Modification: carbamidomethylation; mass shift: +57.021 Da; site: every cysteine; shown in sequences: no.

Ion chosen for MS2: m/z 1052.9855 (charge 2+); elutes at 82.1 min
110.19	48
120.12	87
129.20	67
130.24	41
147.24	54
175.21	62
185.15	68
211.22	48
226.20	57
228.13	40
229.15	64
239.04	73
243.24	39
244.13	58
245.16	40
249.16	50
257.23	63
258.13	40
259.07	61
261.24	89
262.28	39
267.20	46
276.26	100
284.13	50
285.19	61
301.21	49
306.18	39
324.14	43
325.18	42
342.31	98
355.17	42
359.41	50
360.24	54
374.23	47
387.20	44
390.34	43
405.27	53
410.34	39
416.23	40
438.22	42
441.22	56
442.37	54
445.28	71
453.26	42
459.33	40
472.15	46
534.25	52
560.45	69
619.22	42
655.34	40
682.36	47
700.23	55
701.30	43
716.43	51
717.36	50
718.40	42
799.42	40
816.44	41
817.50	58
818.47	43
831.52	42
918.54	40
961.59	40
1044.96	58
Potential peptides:
1. [+42.0106]-ELGFNNVEEAEDGVDALNK (leaning, 80%)
Precursor neutral mass: 2103.956 Da
Labelled peaks: 120.12 Imm-F, 129.20 y1-H2O, 147.24 y1, 243.24 y2-H2O, 257.23 a2, 261.24 y2, 267.20 b2-H2O, 285.19 b2, 342.31 b3, 374.23 y3, 445.28 y4, 560.45 y5, 716.43 y7, 799.42 b7-NH3, 816.44 b7, 831.52 y8

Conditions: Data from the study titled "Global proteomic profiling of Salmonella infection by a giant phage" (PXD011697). The sample: organism: Salmonella enterica serovar Typhimurium; material: cells; medium: M9CA medium with glucose. Digestion: trypsin. The instrument used was Orbitrap Fusion Lumos. The fragment scans are low resolution (about ±0.5 m/z).